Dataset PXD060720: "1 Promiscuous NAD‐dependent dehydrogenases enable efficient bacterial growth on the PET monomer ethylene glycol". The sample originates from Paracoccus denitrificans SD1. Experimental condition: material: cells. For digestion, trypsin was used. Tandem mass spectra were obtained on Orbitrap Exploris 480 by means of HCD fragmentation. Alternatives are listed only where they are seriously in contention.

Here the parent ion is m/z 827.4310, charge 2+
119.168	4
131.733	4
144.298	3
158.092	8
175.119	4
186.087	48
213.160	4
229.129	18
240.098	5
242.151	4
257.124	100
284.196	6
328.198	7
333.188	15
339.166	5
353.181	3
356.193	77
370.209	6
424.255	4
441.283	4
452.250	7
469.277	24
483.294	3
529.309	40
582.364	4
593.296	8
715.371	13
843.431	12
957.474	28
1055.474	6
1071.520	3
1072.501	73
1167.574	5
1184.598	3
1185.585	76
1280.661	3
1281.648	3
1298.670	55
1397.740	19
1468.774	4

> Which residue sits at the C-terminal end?
The residue is arginine (R).

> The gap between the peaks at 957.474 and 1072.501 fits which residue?
The spacing comes out at 115.027. That corresponds to asparagine (N) with deamidation, residue mass 115.027.

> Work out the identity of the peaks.
- y1 +R, 175.119
- y3 +GT, 333.188
- y5 +PV, 529.309
- y7 +GE, 715.371
- y8 +Q, 843.431
- y9 +N, 957.474
- y10 +N[Deamidated], 1072.501
- y11 +L, 1185.585
- y11^2, 593.296
- y12 +I, 1298.670
- y13 +V, 1397.740
- y14 +A, 1468.774
- b2 +NA, 186.087
- b3 +A, 257.124
- b4 +V, 356.193
- b5 +I, 469.277
- b6 +L, 582.364
- y10-NH3, 1055.474
- y11-H2O, 1167.574
- y12-H2O, 1280.661
- y12-NH3, 1281.648
- b3-NH3, 240.098
- b4-NH3, 339.166
- b5-NH3, 452.250
- a2, 158.092
- a3, 229.129
- a4, 328.198
- a5, 441.283
- int. VI, 213.160
- int. AAV, 242.151
- int. AVI, 284.196

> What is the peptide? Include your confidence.
NAAVILN[Deamidated]NQGEPVGTR
Certainty: 99%

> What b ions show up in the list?
b2, b3, b4, b5 and b6.

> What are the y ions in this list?
y1, y3, y5, y7, y8, y9, y10, y11, y12, y13 and y14.

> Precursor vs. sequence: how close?
The theoretical value, m/z 827.4314, yields a relative error of -0.5 ppm.